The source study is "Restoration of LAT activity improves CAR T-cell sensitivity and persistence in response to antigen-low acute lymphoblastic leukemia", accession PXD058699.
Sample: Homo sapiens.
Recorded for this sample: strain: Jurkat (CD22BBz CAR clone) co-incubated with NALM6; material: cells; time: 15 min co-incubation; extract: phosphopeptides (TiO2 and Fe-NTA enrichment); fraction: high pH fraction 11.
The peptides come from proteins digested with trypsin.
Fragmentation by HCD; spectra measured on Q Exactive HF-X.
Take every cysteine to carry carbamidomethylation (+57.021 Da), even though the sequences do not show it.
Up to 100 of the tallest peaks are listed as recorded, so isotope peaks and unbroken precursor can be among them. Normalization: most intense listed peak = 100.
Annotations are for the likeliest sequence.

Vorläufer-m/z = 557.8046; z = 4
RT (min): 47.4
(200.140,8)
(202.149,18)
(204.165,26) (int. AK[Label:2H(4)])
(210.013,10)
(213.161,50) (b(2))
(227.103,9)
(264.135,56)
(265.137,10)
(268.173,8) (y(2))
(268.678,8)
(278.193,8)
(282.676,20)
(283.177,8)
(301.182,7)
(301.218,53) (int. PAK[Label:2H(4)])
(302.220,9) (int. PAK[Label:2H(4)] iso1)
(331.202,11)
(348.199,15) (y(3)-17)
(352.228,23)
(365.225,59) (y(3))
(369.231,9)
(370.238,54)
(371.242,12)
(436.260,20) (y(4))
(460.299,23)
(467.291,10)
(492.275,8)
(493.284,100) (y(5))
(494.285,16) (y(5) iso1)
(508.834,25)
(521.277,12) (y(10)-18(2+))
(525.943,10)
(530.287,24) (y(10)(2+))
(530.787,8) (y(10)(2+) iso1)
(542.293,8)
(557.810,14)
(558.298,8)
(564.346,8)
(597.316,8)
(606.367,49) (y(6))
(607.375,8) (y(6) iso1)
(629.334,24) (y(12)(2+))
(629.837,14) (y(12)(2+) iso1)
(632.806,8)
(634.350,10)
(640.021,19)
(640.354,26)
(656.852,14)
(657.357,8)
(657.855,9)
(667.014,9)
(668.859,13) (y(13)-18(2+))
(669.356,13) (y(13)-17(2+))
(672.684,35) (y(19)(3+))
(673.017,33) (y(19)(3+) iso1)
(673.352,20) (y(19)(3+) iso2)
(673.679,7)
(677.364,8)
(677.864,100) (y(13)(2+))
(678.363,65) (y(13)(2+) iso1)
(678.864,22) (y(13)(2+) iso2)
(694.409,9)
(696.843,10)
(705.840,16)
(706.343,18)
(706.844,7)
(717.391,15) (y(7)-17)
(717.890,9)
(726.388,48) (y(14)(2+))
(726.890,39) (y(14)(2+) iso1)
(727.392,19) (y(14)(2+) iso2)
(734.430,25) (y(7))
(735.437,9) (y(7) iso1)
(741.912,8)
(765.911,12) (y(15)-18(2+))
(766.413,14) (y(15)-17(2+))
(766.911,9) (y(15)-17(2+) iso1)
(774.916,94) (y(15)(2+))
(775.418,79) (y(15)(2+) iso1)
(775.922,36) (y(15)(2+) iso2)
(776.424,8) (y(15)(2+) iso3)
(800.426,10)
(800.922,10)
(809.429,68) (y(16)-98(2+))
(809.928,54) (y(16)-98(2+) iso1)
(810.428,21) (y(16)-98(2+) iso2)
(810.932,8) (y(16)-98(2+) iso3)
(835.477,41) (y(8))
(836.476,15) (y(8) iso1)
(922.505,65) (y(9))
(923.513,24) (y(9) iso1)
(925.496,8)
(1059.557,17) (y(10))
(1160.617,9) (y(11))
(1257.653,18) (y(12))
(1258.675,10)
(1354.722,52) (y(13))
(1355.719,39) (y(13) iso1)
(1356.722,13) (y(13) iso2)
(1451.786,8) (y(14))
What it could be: {"VIPAK[Label:2H(4)]S[Phospho]PPPPTHSTQLGAPSR[Label:13C(6)]": "99%"}
Molecular formula: C89[13C]6H153[2H]4N28O31P; Precursor mass error: +6.0 ppm; Explained intensity: 72%; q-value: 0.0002; Precursor neutral mass: 2227.189 Da